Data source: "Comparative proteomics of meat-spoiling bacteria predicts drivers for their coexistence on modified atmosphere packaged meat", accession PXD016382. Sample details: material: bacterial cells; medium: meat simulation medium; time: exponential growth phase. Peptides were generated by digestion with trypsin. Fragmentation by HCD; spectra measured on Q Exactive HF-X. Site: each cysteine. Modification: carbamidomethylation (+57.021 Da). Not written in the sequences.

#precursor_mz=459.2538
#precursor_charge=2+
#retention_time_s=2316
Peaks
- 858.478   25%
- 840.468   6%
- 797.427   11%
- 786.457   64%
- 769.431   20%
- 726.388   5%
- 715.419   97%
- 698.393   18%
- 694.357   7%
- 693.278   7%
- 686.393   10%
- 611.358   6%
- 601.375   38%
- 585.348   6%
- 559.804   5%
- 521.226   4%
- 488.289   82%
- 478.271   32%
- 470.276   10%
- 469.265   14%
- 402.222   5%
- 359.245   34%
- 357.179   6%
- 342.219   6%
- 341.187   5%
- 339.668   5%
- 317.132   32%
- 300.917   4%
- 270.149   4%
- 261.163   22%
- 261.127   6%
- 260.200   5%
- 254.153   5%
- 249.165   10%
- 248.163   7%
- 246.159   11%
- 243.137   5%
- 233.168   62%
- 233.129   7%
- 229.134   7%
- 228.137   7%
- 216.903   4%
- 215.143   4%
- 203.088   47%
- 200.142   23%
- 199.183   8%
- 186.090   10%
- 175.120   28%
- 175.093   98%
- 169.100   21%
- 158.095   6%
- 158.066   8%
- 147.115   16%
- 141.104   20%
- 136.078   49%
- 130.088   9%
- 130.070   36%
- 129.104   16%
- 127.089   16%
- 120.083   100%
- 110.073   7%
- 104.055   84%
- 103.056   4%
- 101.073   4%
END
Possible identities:
- MANIELAR, probability 99%
Modified residues: none; Molecular formula: C38H68N12O12S; Matched intensity: 55%; Backbone bonds with an ion: 7 of 7; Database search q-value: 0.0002; Neutral mass: 916.493 Da
Matched peaks: y1 175.120 | y2 246.159 | y3 359.245 | y4 488.289 | y5 601.375 | y6 715.419 | y7 786.457 | b2 203.088 | b3 317.132 | y1-NH3 158.095 | y2-NH3 229.134 | y3-NH3 342.219 | y4-H2O 470.276 | y6-NH3 698.393 | y7-NH3 769.431 | a2 175.093 | AN internal 186.090 | NI-CO internal 200.142 | IE-CO internal 215.143 | NI internal 228.137 | IE internal 243.137 | NIE internal 357.179 | Imm-M 104.055